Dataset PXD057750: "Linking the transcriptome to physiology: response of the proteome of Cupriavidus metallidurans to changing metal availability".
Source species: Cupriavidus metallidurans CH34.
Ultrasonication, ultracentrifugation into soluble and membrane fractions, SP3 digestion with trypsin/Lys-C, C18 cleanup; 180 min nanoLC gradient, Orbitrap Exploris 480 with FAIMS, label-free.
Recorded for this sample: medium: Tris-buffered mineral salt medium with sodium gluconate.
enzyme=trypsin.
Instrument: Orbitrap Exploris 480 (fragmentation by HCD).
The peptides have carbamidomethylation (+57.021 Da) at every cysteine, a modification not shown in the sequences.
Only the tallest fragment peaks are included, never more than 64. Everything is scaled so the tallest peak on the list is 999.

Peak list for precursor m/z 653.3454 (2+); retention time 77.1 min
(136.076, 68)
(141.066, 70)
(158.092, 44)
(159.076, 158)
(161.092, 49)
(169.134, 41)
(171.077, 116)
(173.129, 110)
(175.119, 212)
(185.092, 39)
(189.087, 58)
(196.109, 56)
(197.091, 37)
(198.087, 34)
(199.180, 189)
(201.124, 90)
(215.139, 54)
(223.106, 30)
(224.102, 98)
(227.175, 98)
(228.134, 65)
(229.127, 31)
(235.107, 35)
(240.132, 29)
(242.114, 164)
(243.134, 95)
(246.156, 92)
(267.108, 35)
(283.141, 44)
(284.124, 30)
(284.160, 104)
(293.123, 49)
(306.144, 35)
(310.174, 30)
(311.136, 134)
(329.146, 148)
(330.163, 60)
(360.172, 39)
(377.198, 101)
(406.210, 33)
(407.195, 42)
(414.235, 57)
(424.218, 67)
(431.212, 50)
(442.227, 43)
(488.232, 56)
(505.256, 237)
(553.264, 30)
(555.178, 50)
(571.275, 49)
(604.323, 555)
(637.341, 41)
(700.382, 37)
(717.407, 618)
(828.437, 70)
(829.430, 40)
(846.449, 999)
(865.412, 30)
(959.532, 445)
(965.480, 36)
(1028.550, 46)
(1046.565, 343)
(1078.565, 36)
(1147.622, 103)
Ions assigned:
b2-H2O: 141.066
y1-NH3: 158.092
b2: 159.076
int. TS-CO: 161.092
int. TS-H2O: 171.077
int. SL-CO: 173.129
y1: 175.119
int. TS: 189.087
int. SL: 201.124
int. LE-CO: 215.139
int. VQ: 228.134
y2-NH3: 229.127
b3-H2O: 242.114
int. LE: 243.134
y2: 246.156
b4-H2O: 329.146
int. SLE: 330.163
y3-NH3: 360.172
y3: 377.198
int. TSLE: 431.212
b5-H2O: 442.227
y4-NH3: 488.232
y4: 505.256
b6-H2O: 571.275
y5: 604.323
y6-NH3: 700.382
y6: 717.407
y7-H2O: 828.437
y7-NH3: 829.430
y7: 846.449
y8: 959.532
y9-H2O: 1028.550
y9: 1046.565
y10: 1147.622
Sequences that fit: {"GTTSLEIVQMAR": "secure"}
Formula: C54H96N16O19S
Backbone bonds with an ion: 10 of 11
From protein: Amidophosphoribosyltransferase (purF, Q1LKI9)
Organism: Cupriavidus metallidurans
Precursor neutral mass: 1304.676 Da